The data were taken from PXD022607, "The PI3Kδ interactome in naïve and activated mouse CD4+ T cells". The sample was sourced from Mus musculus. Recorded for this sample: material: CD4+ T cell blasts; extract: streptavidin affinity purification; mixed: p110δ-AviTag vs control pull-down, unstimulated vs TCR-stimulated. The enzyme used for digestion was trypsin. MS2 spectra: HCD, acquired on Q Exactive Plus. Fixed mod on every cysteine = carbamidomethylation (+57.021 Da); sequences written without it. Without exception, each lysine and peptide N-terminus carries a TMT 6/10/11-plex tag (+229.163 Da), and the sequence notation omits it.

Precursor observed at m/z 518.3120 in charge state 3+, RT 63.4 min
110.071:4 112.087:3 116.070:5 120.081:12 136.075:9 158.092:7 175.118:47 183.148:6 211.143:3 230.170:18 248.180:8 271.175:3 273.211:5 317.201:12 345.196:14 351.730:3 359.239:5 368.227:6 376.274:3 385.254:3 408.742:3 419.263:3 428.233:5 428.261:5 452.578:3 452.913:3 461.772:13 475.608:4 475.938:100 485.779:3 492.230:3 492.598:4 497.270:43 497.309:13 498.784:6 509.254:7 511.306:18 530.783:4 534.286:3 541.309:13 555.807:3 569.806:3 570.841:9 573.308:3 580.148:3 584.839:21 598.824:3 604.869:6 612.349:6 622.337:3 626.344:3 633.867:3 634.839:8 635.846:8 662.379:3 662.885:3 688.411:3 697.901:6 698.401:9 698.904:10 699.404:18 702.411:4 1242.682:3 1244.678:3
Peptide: DKYGVFPLR
Probability correct: 99%
Elemental formula: C68[13C]8H119N15[15N]2O17
Explained intensity: 34%
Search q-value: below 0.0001
Neutral mass: 1551.914 Da
Residues whose order the peaks leave open: P7-L8
Peak annotations:
  175.118 y1
  584.839 b6(2+)
  230.170 intact tag
  511.306 b5(2+)
  345.196 b1
  461.772 b4(2+)
  120.081 imm. F
  317.201 a1
  136.075 imm. Y
  158.092 y1-NH3
  368.227 y3-NH3
  604.869 y8(2+)
  112.087 imm. R-NH3
  385.254 y3
  351.730 b2(2+)
  271.175 y2-NH3
  688.411 y6